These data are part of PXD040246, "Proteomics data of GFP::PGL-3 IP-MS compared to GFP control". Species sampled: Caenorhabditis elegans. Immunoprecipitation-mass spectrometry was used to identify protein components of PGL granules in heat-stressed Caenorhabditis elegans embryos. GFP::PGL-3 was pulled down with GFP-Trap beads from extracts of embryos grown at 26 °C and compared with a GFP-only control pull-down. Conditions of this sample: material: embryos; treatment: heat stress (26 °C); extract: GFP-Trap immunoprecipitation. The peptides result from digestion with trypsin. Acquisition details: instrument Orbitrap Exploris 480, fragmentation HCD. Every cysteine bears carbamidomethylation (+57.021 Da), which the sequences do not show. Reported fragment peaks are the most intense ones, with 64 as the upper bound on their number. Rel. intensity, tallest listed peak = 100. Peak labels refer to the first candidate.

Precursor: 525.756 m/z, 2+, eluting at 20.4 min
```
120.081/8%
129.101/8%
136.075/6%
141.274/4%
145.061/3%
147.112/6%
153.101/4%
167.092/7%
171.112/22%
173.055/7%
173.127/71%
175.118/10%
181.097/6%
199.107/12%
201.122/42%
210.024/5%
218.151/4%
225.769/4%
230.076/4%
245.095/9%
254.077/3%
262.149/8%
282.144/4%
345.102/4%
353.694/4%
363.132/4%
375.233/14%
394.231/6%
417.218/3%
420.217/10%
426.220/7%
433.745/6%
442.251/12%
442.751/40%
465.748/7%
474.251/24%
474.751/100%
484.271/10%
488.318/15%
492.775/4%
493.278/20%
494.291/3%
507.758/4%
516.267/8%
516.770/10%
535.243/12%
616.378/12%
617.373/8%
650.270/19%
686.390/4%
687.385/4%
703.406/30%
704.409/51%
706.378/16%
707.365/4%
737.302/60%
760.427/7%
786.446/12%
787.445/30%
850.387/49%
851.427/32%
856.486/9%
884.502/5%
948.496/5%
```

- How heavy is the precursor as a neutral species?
  First m/z − 1.00728, then × 2: 1049.497 Da.

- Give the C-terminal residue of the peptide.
  Arginine, i.e. R.

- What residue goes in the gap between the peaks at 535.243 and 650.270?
  A difference of 115.027 is observed; it matches aspartate (D), residue mass 115.027.

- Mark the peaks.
  * 175.118 = y(1) +R
* 262.149 = y(2) +S
* 420.217 = y(4) +SA
* 535.243 = y(5) +D
* 650.270 = y(6) +D
* 737.302 = y(7) +S
* 850.387 = y(8) +L
* 201.122 = b(2) +SL
* 516.267 = b(5) +LSD
* 173.127 = a(2)

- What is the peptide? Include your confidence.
  SLLSDDSASR
Confidence: very high

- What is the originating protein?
  Nuclear export mediator factor NEMF (CELE_Y82E9BR.18, Q9BKR5), residues 896 to 905.

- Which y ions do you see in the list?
  y1, y2, y4, y5, y6, y7 and y8.

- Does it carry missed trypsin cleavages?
  The peptide contains none.

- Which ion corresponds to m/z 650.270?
  m/z 650.270 represents y(6), namely the last 6 residues (DDSASR), charge 1+.